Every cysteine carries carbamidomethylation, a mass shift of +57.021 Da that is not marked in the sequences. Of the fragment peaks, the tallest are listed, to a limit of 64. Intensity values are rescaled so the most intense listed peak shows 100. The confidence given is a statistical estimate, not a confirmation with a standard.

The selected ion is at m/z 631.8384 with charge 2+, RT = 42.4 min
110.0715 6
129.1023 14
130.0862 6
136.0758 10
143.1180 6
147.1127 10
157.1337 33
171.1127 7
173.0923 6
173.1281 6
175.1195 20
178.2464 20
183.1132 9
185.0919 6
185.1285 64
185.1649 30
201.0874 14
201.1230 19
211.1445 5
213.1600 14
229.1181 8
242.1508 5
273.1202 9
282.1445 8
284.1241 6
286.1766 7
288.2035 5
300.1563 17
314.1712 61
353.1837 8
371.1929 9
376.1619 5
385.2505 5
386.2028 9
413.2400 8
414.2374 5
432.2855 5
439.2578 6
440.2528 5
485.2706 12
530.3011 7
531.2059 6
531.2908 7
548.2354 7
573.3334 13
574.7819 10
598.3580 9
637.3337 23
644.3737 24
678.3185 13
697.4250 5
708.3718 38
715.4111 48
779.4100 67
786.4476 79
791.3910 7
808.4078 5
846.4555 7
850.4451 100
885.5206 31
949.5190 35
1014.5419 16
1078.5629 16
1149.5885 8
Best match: LAEVAAATM[Oxidation]TLR (90%)
Chemical formula: C53H95N15O18S | Monoisotopic mass: 1261.6700 Da | Error: -6.2 ppm | Bonds covered: 9 of 11 | Protein: NADPH-dependent FMN reductase (Moth_0621, Q2RKT8) | Precursor neutral mass: 1261.662 Da
What each peak is: 143.1180 internal VA-CO | 157.1337 a2 | 171.1127 internal VA | 173.0923 internal AT | 175.1195 y1 | 185.1285 b2 | 201.0874 internal AE | 201.1230 internal EV-CO | 229.1181 internal EV | 242.1508 internal VAA | 282.1445 internal AEV-H2O | 286.1766 a3 | 288.2035 y2 | 300.1563 internal AEV | 314.1712 b3 | 371.1929 internal AEVA | 413.2400 b4 | 573.3334 y5-CH4SO | 637.3337 y5 | 644.3737 y6-CH4SO | 708.3718 y6 | 715.4111 y7-CH4SO | 779.4100 y7 | 786.4476 y8-CH4SO | 850.4451 y8 | 885.5206 y9-CH4SO | 949.5190 y9 | 1078.5629 y10 | 1149.5885 y11

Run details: In terms of species, the sample is from Moorella thermoacetica ATCC 39073. Peptides were generated by digestion with trypsin. Instrument = Orbitrap Fusion Lumos; fragmentation = HCD.